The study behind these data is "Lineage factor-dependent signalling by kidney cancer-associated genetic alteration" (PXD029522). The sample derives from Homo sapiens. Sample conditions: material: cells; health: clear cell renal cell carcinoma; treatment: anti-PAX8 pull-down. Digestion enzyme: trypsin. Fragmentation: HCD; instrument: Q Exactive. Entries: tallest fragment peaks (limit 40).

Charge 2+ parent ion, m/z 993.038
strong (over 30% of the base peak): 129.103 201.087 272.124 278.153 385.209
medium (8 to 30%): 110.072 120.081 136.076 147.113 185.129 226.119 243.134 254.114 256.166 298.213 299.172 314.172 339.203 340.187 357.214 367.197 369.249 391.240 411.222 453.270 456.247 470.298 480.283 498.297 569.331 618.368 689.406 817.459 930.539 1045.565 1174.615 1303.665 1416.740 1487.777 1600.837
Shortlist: {"EAALLALEEDIQANLIMK": "99%"}
Modified residues: none | Formula: C87H149N21O29S | Monoisotopic mass: 1984.0551 Da | Bond coverage: 15 of 17 | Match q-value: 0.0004 | From protein: ATPase family gene 2 protein homolog A (AFG2A, Q8NB90) | Location: 842-859 | Observed mass: 1984.061 Da | Order not shown by the fragments: E1-A2, N14-L15
Fragment matches: {"272.124": "b3", "385.209": "b4", "201.087": "b2", "129.103": "y1-18", "278.153": "y2", "1487.777": "y13", "569.331": "b6", "1303.665": "y11", "689.406": "y6", "1416.740": "y12", "185.129": "int. AL", "618.368": "y5", "1174.615": "y10", "367.197": "b4-18", "254.114": "b3-18", "817.459": "y7", "256.166": "int. AAL", "498.297": "b5", "357.214": "a4", "298.213": "int. ALL", "391.240": "y3", "369.249": "int. AALL", "147.113": "y1", "480.283": "b5-18", "314.172": "int. ALE", "470.298": "a5", "930.539": "y8", "1045.565": "y9", "243.134": "int. LE", "299.172": "int. ANL"}